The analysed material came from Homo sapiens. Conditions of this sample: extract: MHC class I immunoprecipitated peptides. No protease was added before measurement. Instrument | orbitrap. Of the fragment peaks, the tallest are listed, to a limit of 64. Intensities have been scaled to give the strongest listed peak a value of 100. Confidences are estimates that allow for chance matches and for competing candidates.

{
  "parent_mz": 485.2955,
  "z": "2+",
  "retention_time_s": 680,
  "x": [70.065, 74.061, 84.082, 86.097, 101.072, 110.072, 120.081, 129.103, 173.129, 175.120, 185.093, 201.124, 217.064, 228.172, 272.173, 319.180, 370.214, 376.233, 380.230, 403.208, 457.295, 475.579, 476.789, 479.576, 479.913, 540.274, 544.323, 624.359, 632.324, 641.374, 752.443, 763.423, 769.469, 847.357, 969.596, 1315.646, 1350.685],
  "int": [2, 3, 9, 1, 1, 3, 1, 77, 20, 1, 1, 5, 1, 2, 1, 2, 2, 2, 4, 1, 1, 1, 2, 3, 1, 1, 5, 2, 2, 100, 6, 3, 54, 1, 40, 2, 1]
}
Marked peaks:
y1 +R: 175.120
y2 +P: 272.173
y4 +GK: 457.295
y5 +S: 544.323
y6 +P: 641.374
y7 +K: 769.469
b2 +TV: 201.124
y7-NH3: 752.443
y7-H2O^2: 376.233
a1: 74.061
a2: 173.129
prec-NH3^2: 476.789
int. PS: 185.093
int. VK: 228.172
int. KPSG: 370.214
imm P: 70.065
imm K-NH3: 84.082
Best candidate: TVKPSGKPR
Estimated probability: 99%
Alternative assignments: nothing close
Modified residues: none
Theoretical neutral mass: 968.5767 Da
Cleavages seen: 6 of 8
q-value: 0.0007
Protein: Melanophilin (MLPH, Q9BV36)
Precursor neutral mass: 968.576 Da